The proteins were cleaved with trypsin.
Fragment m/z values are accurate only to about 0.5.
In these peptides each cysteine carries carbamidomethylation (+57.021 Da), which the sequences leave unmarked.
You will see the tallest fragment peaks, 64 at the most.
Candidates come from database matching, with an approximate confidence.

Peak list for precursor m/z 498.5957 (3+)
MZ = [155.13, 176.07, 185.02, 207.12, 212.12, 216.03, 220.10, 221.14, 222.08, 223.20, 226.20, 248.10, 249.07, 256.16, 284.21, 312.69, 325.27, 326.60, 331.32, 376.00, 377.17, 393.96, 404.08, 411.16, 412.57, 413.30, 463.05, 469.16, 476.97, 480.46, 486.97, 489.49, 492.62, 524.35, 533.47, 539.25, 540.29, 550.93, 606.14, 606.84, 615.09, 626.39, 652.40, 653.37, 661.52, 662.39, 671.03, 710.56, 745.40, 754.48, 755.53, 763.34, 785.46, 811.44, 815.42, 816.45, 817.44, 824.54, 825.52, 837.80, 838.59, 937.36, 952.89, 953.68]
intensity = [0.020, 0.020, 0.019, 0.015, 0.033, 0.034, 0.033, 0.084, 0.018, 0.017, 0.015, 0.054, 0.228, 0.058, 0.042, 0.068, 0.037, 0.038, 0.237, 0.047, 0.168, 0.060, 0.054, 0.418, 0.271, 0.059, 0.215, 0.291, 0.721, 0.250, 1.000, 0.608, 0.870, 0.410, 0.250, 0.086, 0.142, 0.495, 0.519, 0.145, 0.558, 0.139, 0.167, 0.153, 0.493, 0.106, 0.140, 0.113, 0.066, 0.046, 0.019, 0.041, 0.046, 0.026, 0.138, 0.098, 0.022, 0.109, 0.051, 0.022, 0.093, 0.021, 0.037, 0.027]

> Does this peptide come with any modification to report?
Yes, report a heavy SILAC label on K12.

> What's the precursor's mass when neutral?
M = (m/z − 1.00728) × 3 = 1492.765 Da.

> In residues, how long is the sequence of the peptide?
12 amino acid residues.

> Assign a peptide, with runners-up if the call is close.
QHQYIYHIGQAK[Label:13C(6)15N(2)]
How sure: 99%

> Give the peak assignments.
492.62	precursor-H2O^3+
476.97	b7-H2O^2+
615.09	y10^2+
550.93	y9^2+
661.52	y6
411.16	y4
524.35	y5
469.16	y8^2+
412.57	y7^2+
533.47	b8-H2O^2+
331.32	y6^2+
249.07	b2-NH3
377.17	b3-NH3
652.40	b5-H2O
540.29	b4-NH3
815.42	b6-H2O
824.54	y7
662.39	y6 isotope
539.25	b4-H2O
248.10	b2-H2O
825.52	y7 isotope
937.36	y8
155.13	y1
226.20	y2